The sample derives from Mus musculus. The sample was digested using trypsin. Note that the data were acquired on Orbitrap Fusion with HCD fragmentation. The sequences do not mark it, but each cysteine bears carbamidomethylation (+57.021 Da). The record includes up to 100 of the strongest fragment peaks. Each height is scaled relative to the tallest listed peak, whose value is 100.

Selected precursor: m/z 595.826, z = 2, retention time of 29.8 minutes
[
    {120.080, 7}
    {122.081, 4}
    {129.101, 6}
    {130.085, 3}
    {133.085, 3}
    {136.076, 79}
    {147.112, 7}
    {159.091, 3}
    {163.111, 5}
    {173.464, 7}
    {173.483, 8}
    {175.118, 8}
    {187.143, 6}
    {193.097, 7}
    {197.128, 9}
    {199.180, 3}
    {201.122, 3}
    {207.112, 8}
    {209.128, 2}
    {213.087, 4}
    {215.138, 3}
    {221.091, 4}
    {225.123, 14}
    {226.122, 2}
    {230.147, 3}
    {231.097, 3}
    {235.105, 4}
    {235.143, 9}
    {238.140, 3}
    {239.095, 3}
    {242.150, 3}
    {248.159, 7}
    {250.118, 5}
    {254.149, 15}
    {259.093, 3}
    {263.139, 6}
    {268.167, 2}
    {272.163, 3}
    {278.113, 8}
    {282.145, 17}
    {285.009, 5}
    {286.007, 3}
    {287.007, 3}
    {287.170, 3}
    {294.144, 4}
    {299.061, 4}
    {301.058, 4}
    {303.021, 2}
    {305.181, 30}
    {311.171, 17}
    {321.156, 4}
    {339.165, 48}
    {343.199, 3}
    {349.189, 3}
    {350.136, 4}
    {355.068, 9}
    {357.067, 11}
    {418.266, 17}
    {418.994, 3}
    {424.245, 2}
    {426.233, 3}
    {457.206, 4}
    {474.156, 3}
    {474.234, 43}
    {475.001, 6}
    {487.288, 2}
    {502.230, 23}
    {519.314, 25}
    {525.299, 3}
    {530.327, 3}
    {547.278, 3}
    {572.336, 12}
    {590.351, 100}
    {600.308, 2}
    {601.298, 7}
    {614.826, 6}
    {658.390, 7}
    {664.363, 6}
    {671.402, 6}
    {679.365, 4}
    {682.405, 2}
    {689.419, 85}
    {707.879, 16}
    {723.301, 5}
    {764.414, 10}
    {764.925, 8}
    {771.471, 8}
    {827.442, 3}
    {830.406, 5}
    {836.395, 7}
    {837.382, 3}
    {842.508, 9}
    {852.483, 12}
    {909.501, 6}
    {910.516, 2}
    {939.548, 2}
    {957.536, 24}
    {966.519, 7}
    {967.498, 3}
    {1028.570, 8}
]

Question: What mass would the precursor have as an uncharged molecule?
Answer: 1189.637 Da; that is (m/z − 1.00728) times 2.

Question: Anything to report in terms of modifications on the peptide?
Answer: Modified: yes (cyclisation to pyroglutamate on the N-terminus).

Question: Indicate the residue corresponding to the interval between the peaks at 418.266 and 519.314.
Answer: The match is threonine (T): gap 101.048, residue mass 101.048.

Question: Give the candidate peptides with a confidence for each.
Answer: [Gln->pyro-Glu]-QLGGYVATIGTK
Assignment confidence: near certain, 99%
Also possible: none

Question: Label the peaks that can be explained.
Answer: 129.101: y1-H2O | 130.085: y1-NH3 | 136.076: imm Y | 147.112: y1 | 187.143: internal TI-CO | 193.097: internal GY-CO | 197.128: a2 | 207.112: b2-H2O | 215.138: internal TI | 221.091: internal GY | 225.123: b2 | 230.147: y2-H2O | 235.143: internal YV-CO | 248.159: y2 | 254.149: a3 | 263.139: internal YV | 272.163: internal VAT | 278.113: internal GGY | 282.145: b3 | 287.170: y3-H2O | 305.181: y3 | 311.171: a4 | 321.156: b4-H2O | 339.165: b4 | 343.199: internal ATIG | 418.266: y4 | 474.234: a5 | 502.230: b5 | 519.314: y5 | 572.336: y6-H2O | 590.351: y6 | 601.298: b6 | 671.402: y7-H2O | 689.419: y7 | 852.483: y8 | 909.501: y9 | 966.519: y10